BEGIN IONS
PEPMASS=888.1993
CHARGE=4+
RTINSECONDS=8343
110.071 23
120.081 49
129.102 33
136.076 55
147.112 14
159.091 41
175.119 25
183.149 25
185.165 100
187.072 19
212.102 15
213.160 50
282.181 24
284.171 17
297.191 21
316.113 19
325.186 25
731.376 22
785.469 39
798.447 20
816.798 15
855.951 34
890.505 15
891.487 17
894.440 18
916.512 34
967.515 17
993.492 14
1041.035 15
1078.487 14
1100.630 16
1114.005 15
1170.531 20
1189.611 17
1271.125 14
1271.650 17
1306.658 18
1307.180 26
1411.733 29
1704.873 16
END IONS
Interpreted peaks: 147.112 = y1 +K, 284.171 = y2 +H, 785.469 = y7, 916.512 = y8 +M, 1100.630 = y10 +AI, 1704.873 = y16, 967.515 = y18(2+) +TK, 1189.611 = y22(2+), 1271.125 = y23(2+) +Y, 1306.658 = y24(2+) +A, 1411.733 = y26(2+) +PI, 213.160 = b2 +VI, 129.102 = y1-H2O, 185.165 = a2, 187.072 = int EG, 282.181 = int API, 316.113 = int EGE, 110.071 = imm H, 120.081 = imm F, 136.076 = imm Y
Best candidate: VIEGEEAPIAYTLDDTKPDGTYAAIMGFILAHK
ID confidence: fairly high, 90%
PTMs: none
Elemental formula: C161H249N37O51S
Calculated monoisotopic mass: 3548.7749 Da
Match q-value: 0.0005
Protein match: Amine oxidase [flavin-containing] B (Maob, Q8BW75)
Protein positions: 316-348
Protein's organism: Mus musculus
Measured neutral mass: 3548.768 Da
Termini: one end was not made by the enzyme
Order not fixed by the main ion series: V1-I2, E3-A7, P8-I9, T12-D15, T16-K17, P18-A23, A24-I25, G27-A31

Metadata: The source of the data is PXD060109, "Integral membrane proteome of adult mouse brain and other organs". The sample is from Mus musculus. The protein sample was treated with trypsin for digestion.